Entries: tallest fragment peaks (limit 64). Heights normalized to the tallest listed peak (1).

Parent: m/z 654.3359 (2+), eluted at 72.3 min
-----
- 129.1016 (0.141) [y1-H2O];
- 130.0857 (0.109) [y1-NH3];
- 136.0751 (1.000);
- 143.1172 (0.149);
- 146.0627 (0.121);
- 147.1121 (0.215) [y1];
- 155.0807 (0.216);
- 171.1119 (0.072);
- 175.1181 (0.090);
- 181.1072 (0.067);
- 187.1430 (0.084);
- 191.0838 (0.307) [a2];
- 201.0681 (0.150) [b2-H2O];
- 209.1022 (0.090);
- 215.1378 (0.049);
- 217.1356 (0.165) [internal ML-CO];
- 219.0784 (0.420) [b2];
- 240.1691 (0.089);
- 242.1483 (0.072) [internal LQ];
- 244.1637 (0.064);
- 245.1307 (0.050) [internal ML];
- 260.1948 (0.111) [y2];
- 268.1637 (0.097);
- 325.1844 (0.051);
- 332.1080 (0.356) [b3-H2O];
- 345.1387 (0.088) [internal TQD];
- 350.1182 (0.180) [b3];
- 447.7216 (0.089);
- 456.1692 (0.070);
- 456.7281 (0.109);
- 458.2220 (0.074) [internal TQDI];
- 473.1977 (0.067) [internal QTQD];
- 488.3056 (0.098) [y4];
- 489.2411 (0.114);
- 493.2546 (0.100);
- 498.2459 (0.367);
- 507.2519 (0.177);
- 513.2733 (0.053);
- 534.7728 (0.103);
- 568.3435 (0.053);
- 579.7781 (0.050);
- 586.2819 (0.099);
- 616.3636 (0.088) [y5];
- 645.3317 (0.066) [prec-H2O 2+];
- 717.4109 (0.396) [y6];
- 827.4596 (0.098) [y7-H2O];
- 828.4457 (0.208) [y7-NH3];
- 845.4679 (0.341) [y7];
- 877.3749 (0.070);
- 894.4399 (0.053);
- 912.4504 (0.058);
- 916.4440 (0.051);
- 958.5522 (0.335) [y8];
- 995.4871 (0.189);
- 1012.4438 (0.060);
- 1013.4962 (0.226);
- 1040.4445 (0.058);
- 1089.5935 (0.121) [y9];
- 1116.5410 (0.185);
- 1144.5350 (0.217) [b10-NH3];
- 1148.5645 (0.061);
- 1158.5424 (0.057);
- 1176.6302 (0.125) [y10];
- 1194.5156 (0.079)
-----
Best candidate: MSMLQTQDIIK - very strong, 99%
PTMs: none
Calculated monoisotopic mass: 1306.6625 Da
Precursor mass error: -4.0 ppm
Bond coverage: 9 of 10
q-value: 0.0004
Source protein: Delta(3,5)-Delta(2,4)-dienoyl-CoA isomerase, mitochondrial (Ech1, O35459)
Location: 298-308
Precursor neutral mass: 1306.657 Da
Peptide ends: one end was not made by the enzyme
Order taken from the database: D8-I9

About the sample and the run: Sampled organism(s): Mus musculus. Cleavage enzyme: trypsin. How were the spectra acquired? On Q Exactive HF, using HCD.